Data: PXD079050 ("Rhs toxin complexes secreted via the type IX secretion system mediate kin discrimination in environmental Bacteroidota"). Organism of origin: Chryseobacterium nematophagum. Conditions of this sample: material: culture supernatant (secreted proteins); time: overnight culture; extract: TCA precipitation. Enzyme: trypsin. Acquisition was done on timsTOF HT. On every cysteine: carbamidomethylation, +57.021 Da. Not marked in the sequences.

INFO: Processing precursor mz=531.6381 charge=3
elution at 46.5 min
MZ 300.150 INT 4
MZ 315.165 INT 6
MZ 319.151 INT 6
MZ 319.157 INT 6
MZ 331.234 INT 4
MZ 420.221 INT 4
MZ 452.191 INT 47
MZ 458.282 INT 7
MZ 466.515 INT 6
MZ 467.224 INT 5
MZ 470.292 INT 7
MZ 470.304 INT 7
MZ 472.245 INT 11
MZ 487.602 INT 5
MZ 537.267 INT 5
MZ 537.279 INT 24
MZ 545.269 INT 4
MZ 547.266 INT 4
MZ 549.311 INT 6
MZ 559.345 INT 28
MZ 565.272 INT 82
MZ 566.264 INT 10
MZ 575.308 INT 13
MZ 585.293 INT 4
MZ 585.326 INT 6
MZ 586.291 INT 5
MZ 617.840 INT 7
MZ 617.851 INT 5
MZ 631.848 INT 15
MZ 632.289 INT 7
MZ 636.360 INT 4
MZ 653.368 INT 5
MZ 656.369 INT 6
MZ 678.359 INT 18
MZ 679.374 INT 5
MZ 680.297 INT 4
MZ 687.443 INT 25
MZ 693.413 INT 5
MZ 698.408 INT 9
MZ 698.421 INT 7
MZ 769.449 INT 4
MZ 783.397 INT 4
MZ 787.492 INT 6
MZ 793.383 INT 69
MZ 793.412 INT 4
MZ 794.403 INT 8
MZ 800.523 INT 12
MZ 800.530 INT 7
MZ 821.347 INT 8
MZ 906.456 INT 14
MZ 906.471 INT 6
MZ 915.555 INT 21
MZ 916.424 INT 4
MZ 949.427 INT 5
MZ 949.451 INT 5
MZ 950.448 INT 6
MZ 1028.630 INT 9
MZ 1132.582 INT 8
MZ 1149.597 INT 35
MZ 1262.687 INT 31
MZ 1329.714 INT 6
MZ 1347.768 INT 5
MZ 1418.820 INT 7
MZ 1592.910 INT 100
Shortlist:
1. HAQDIIDLKDLIAK (0.99)
Elemental formula: C71H121N19O22
Precursor mass error: -0.6 ppm
Matched intensity: 71%
Bond coverage: 8 of 13
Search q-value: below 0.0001
Protein match: Pyruvate kinase (pyk, A0A3M7L7T1)
Protein's organism: Chryseobacterium nematophagum
Neutral mass: 1591.892 Da
Labelled peaks:
MZ 300.150 INT 4 [unassigned]
MZ 315.165 INT 6 [unassigned]
MZ 319.151 INT 6 [b3-H2O]
MZ 319.157 INT 6 [unassigned]
MZ 331.234 INT 4 [y3]
MZ 420.221 INT 4 [unassigned]
MZ 452.191 INT 47 [b4]
MZ 458.282 INT 7 [y8 2+]
MZ 466.515 INT 6 [unassigned]
MZ 467.224 INT 5 [unassigned]
MZ 470.292 INT 7 [unassigned]
MZ 470.304 INT 7 [unassigned]
MZ 472.245 INT 11 [int. DLKD]
MZ 487.602 INT 5 [unassigned]
MZ 537.267 INT 5 [unassigned]
MZ 537.279 INT 24 [a5]
MZ 545.269 INT 4 [unassigned]
MZ 547.266 INT 4 [b5-H2O]
MZ 549.311 INT 6 [unassigned]
MZ 559.345 INT 28 [y5]
MZ 565.272 INT 82 [b5]
MZ 566.264 INT 10 [unassigned]
MZ 575.308 INT 13 [b10 2+]
MZ 585.293 INT 4 [unassigned]
MZ 585.326 INT 6 [unassigned]
MZ 586.291 INT 5 [unassigned]
MZ 617.840 INT 7 [unassigned]
MZ 617.851 INT 5 [unassigned]
MZ 631.848 INT 15 [b11 2+]
MZ 632.289 INT 7 [unassigned]
MZ 636.360 INT 4 [unassigned]
MZ 653.368 INT 5 [unassigned]
MZ 656.369 INT 6 [unassigned]
MZ 678.359 INT 18 [b6]
MZ 679.374 INT 5 [b12-H2O 2+]
MZ 680.297 INT 4 [unassigned]
MZ 687.443 INT 25 [y6]
MZ 693.413 INT 5 [unassigned]
MZ 698.408 INT 9 [unassigned]
MZ 698.421 INT 7 [unassigned]
MZ 769.449 INT 4 [unassigned]
MZ 783.397 INT 4 [unassigned]
MZ 787.492 INT 6 [unassigned]
MZ 793.383 INT 69 [b7]
MZ 793.412 INT 4 [unassigned]
MZ 794.403 INT 8 [unassigned]
MZ 800.523 INT 12 [y7]
MZ 800.530 INT 7 [unassigned]
MZ 821.347 INT 8 [unassigned]
MZ 906.456 INT 14 [unassigned]
MZ 906.471 INT 6 [b8]
MZ 915.555 INT 21 [y8]
MZ 916.424 INT 4 [unassigned]
MZ 949.427 INT 5 [unassigned]
MZ 949.451 INT 5 [unassigned]
MZ 950.448 INT 6 [unassigned]
MZ 1028.630 INT 9 [y9]
MZ 1132.582 INT 8 [b10-NH3]
MZ 1149.597 INT 35 [b10]
MZ 1262.687 INT 31 [b11]
MZ 1329.714 INT 6 [unassigned]
MZ 1347.768 INT 5 [unassigned]
MZ 1418.820 INT 7 [unassigned]
MZ 1592.910 INT 100 [p]